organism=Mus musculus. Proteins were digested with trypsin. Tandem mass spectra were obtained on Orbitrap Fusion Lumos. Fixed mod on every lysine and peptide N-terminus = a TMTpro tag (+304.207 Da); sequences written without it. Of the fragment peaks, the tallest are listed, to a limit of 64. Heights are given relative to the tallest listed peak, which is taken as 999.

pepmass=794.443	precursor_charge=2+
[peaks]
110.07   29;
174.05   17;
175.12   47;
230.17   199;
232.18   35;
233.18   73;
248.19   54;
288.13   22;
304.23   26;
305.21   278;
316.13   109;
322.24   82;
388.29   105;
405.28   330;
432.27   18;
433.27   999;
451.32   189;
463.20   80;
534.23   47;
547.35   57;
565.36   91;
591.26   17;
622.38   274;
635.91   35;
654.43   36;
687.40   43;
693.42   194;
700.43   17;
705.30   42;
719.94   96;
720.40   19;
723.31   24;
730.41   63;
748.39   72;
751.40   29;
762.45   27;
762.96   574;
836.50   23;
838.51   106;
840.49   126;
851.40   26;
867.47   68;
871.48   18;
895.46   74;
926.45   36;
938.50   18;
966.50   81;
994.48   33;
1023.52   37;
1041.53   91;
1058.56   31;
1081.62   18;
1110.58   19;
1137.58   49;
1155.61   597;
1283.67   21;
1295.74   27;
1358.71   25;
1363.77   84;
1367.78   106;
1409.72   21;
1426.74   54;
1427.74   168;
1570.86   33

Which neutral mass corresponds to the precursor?
The expression (m/z − 1.00728) × 2 evaluates to 1586.871 Da.

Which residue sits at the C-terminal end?
It is lysine (K).

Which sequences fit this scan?
QPW[Dioxidation]FAGNK (confidence 90%)

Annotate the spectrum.
internal PW[Dioxidation]-CO 288.13; cleaved tag 305.21; internal PW[Dioxidation] 316.13; a1 405.28; b1 433.27; y1 451.32; internal PW[Dioxidation]F 463.20; internal PW[Dioxidation]FA 534.23; y2-H2O 547.35; y2 565.36; internal PW[Dioxidation]FAG 591.26; y3 622.38; y4 693.42; internal PW[Dioxidation]FAGN 705.30; a3 720.40; b3 748.39; y5 840.49; a4 867.47; b4 895.46; a5 938.50; b5 966.50; b6 1023.52; y6-NH3 1041.53; y6 1058.56; y7 1155.61

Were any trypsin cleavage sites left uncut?
The peptide contains none.

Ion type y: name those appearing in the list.
y1, y2, y3, y4, y5, y6 and y7.

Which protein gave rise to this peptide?
Glutathione S-transferase Mu 2 (Gstm2, P15626), residues 145 to 152; it is shared, with other genes numbering 1.

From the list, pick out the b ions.
b1, b3, b4, b5 and b6.